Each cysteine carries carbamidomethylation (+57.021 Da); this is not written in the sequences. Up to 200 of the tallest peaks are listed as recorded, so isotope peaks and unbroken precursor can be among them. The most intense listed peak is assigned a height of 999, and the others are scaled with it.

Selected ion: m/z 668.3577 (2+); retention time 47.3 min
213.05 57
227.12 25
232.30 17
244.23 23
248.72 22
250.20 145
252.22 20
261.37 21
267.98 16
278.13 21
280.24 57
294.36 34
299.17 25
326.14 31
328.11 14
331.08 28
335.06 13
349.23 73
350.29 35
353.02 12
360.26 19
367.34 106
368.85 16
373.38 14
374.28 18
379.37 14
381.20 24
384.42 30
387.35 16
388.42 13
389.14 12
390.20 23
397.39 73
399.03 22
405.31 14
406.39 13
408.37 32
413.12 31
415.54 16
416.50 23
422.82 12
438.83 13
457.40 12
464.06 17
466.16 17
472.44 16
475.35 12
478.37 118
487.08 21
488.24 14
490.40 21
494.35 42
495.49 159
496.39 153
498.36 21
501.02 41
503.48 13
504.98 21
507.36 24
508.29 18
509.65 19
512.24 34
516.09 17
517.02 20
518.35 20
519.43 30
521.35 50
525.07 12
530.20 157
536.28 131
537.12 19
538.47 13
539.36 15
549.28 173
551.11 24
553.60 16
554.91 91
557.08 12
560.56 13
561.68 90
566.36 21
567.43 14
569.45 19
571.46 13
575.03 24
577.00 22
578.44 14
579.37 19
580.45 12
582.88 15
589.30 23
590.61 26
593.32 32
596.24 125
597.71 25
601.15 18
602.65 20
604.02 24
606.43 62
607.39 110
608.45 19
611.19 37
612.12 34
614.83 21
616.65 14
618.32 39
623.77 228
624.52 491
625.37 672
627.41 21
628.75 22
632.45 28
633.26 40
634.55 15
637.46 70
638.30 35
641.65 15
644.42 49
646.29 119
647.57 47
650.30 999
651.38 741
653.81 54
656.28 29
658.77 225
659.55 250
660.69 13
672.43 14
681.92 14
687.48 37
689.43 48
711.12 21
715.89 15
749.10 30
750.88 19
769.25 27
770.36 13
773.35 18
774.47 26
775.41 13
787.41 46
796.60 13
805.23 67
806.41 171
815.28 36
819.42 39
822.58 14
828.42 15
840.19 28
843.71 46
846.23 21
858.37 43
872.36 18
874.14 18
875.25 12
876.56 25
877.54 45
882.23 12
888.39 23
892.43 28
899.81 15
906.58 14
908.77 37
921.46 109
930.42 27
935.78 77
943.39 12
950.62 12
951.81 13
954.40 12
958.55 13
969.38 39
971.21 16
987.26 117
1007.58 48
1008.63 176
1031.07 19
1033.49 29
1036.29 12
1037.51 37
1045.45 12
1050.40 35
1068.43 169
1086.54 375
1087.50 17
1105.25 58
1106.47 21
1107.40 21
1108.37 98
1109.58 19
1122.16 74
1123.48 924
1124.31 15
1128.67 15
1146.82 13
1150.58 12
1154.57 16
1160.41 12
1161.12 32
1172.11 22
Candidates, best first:
1) LVDSDGSLAEVPK[Label:13C(6)] | confident
Chemical formula: C51[13C]6H96N14O22 | Calculated monoisotopic mass: 1334.7025 Da | Mass error: -1.2 ppm | Protein: Metalloreductase STEAP3 (Steap3, Q8CI59) | Residues: 14-26 | Protein's organism: Mus musculus
Fragment assignments: 213.05 [b2], 250.20 [y2], 349.23 [y3], 478.37 [y4], 512.24 [b5-18], 530.20 [b5], 549.28 [y5], 644.42 [y6-18], 646.29 [a7], 656.28 [b7-18], 659.55 [precursor-18^2], 787.41 [b8], 806.41 [y8], 858.37 [b9], 921.46 [y9], 969.38 [b10-18], 1008.63 [y10], 1068.43 [b11-18], 1086.54 [b11], 1087.50 [b11 isotope], 1123.48 [y11], 1124.31 [y11 isotope]

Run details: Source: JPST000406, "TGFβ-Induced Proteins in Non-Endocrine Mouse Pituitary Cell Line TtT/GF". The sample derives from Mus musculus. Experimental condition: strain: TtT/GF; material: cultured cells; silac mix: vehicle (light) and SB431542 TGFβ receptor I inhibitor (heavy); fraction: fraction 1. Digestion enzyme: trypsin. The instrument used was LTQ Orbitrap. Fragment m/z values are accurate only to about 0.5.